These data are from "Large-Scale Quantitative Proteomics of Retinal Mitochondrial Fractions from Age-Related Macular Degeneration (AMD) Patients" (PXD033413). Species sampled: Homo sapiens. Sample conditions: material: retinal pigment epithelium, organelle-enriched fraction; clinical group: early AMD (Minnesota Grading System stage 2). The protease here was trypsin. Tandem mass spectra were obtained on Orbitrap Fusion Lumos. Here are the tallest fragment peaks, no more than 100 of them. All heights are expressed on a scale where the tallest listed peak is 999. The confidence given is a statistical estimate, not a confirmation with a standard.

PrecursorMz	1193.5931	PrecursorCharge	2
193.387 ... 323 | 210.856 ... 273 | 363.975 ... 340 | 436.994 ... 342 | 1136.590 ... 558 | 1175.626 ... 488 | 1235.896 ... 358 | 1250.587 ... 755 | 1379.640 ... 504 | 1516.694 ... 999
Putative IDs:
1) EISLLNSIHENFSQAMASPAAR (uncertain)
Observed mass: 2385.172 Da
Assignments: 1250.587 = y_12, 1379.640 = y_13, 1516.694 = y_14, 1136.590 = b_10